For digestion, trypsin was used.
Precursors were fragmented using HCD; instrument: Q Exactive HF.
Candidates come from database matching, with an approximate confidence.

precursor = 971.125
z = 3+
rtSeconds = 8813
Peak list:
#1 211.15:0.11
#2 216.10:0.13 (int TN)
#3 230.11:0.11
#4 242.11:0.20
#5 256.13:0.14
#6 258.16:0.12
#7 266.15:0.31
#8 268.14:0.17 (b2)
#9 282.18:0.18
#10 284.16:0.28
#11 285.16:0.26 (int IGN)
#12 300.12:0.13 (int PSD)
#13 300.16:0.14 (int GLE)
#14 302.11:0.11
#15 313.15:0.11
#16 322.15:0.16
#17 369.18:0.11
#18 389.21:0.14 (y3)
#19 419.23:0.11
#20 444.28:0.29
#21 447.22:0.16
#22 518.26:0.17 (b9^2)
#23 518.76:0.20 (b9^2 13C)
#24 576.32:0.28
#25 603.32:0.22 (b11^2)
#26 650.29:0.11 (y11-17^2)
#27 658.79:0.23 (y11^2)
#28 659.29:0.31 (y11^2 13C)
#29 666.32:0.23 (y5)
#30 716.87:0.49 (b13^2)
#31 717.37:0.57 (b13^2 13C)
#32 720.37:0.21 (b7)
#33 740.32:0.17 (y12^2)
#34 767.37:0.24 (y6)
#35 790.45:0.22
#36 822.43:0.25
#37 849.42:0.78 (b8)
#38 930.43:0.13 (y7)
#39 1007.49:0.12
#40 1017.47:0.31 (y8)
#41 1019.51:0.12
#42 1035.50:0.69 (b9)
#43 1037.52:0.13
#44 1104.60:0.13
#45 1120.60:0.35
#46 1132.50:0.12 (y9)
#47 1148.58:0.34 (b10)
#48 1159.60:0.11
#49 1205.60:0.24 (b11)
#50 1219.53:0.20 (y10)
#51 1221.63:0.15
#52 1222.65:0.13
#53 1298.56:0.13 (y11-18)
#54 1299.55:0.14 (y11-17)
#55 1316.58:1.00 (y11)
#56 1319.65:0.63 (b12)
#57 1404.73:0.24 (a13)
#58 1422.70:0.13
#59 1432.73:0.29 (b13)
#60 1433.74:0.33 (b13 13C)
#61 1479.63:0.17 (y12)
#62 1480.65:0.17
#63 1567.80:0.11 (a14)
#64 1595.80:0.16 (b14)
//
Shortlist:
  (-17.03)-QRPGQGLEWIGNIYPSDSYTNYNQK	99%
Modified residues: cyclisation to pyroglutamate on the N-terminus | Intensity explained: 68% | Order not fixed by the main ion series: Q1-R2, P3-L7, N21-Y22, N23-K25